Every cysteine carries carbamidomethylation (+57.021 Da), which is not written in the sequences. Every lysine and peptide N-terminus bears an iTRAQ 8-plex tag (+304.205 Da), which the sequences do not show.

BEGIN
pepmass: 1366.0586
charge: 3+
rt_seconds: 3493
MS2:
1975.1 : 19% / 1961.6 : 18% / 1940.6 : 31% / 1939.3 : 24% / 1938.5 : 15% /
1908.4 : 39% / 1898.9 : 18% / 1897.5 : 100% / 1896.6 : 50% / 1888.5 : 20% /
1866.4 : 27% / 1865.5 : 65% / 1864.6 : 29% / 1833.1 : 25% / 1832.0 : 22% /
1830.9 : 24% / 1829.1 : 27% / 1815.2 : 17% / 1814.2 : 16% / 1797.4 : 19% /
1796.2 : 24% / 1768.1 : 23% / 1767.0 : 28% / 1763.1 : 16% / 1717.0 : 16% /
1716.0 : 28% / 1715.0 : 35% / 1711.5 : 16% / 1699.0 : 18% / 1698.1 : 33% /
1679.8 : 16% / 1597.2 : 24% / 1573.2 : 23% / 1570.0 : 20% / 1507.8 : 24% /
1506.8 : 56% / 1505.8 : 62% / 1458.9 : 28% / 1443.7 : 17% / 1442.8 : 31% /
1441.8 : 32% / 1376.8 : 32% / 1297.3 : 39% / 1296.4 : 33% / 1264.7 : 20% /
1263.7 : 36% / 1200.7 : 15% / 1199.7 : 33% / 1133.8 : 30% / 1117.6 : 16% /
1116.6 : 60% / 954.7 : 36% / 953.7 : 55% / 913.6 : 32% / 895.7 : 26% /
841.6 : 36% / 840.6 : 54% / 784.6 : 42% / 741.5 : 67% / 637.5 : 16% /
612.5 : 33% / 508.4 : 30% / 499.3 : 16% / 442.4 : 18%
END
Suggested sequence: HGLEVIYM[Oxidation]IEPIDEYCVQQLKEFEGK (prob. 99%)
Elemental formula: C164[13C]21H291N42[15N]3O54S2
Share of listed intensity explained: 48%
Bonds covered: 17 of 25
Stretches of unproven order: I9-E10, P11-D13, E14-C16, L20-K21, G25-K26
Marked peaks:
* 442.4 = b1+
* 499.3 = b2+
* 508.4 = y2+
* 612.5 = b3+
* 637.5 = y3+
* 741.5 = b4+
* 784.6 = y4+
* 840.6 = b5+
* 841.6 = b5+ isotope
* 913.6 = y5+
* 953.7 = b6+
* 954.7 = b6+ isotope
* 1116.6 = b7+
* 1117.6 = b7+ isotope
* 1133.8 = y13++
* 1263.7 = b8+
* 1264.7 = b8+ isotope
* 1296.4 = y16++
* 1458.9 = y7+
* 1505.8 = b10+
* 1506.8 = b10+ isotope
* 1570.0 = y8-NH3+
* 1715.0 = y9+
* 1796.2 = y10-H2O+
* 1814.2 = y10+
* 1815.2 = y10+ isotope
* 1830.9 = b13+
* 1832.0 = b13+ isotope

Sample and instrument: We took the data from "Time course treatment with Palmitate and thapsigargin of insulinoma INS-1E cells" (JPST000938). Source organism: Rattus rattus. Experimental condition: material: INS-1E insulinoma cells; strain: INS-1E. Digestion protease: trypsin. How were the spectra acquired? On LTQ Orbitrap Velos, using CID. The fragment scans are low resolution (about ±0.5 m/z).